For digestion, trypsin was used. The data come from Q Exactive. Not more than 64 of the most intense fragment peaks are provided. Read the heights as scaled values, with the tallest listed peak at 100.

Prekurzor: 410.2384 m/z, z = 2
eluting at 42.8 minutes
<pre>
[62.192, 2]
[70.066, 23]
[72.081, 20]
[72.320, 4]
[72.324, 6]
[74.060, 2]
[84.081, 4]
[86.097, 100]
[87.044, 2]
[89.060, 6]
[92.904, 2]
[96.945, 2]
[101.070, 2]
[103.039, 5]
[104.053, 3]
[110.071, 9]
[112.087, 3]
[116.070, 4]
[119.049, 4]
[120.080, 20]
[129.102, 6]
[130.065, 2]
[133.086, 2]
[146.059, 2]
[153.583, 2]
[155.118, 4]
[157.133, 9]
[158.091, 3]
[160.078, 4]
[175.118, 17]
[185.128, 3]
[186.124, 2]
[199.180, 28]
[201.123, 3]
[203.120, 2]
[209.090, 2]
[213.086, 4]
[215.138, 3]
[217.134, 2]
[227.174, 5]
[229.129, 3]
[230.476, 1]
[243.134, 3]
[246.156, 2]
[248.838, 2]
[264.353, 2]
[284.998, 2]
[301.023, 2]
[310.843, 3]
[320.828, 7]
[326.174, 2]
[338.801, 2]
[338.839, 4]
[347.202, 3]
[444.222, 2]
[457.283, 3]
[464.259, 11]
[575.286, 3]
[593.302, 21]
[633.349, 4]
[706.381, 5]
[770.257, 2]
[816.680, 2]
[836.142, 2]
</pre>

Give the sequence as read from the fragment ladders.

Neutral mass 818.462 Da (precursor m/z 410.2384, 2+).

y series, C-terminal residue first, counted from water plus a proton (19.018):
y1 175.118: +156.100 = R
y2 246.156: +71.038 = A
y4 464.259: +218.103 = a gap consistent with A + F
y5 593.302: +129.043 = E
y6 706.381: +113.079 = L/I
Taking the last y ion from MH+ leaves 113.09 = L/I

What the steps support is LLE<218.103>AR; they leave the rest open. Leu and Ile weigh the same, so both are written L.

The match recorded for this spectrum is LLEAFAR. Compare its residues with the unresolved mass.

The gap of 218.103 is AF, calculated 218.106.
The peptide's calculated mass is 818.465 Da.

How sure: 99%
Fragment matches:
m/z 86.097: imm(L/I)
m/z 112.087: imm(R-NH3)
m/z 120.080: imm(F)
m/z 158.091: y1-NH3
m/z 175.118: y1
m/z 199.180: a2
m/z 215.138: internal-LE-CO
m/z 227.174: b2
m/z 229.129: y2-NH3
m/z 243.134: internal-LE
m/z 246.156: y2
m/z 464.259: y4
m/z 575.286: y5-H2O
m/z 593.302: y5
m/z 706.381: y6